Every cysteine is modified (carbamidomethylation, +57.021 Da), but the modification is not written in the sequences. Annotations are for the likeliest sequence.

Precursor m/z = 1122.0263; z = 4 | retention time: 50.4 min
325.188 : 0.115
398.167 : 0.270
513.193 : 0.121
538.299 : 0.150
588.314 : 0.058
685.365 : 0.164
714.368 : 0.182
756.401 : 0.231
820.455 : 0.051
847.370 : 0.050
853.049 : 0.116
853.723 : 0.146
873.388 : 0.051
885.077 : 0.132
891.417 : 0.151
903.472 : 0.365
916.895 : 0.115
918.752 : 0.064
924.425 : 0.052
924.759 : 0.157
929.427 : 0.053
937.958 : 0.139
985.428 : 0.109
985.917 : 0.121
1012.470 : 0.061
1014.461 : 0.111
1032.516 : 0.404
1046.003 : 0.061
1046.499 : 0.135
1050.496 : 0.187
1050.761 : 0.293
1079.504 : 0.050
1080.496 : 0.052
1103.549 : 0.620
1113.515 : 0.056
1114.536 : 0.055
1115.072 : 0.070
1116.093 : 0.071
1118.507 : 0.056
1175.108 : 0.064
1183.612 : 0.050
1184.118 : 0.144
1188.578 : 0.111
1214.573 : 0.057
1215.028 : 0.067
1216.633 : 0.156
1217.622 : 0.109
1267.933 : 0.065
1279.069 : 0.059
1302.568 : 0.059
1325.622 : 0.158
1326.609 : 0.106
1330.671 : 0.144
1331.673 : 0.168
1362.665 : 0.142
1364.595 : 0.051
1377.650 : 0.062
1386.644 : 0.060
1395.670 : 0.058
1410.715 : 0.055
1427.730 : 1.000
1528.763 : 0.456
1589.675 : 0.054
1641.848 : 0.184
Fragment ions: [(325.188, "internal PNL"), (398.167, "internal DPQG"), (513.193, "b4"), (538.299, "y4"), (588.314, "internal PTFNK"), (685.365, "y5"), (714.368, "y12++"), (756.401, "y6"), (903.472, "y7"), (1032.516, "y8"), (1103.549, "y9"), (1115.072, "y19++"), (1175.108, "y20-NH3++"), (1183.612, "y20++"), (1216.633, "y10"), (1330.671, "y11"), (1331.673, "y11 iso1"), (1362.665, "y23++"), (1410.715, "y12-NH3"), (1427.730, "y12"), (1528.763, "y13"), (1641.848, "y14")]
Top candidate: [Carbamyl]-EDPQGDAAQKTDTSHHDQDHPTFNKITPNLAEFAFSLYR (fairly high, 90%)
Mods: carbamylation on the N-terminus
Elemental formula: C195H286N56O67
Intensity explained: 57%
Cleavages seen: 15 of 38
Protein match: Alpha-1-antitrypsin (SERPINA1, P01009)
Protein's organism: Homo sapiens
Order not fixed by the main ion series: E1-Q4, G5-H16, D17-D19, P21-K25, S36-R39

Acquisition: Taxonomy: Homo sapiens. Sample conditions: material: lung tissue; clinical group: lung squamous cell carcinoma tumor; method: label-free LC-MS/MS, Q Exactive, basic reversed-phase fractionation; fraction: bRPLC fraction 02. Fragmentation: HCD.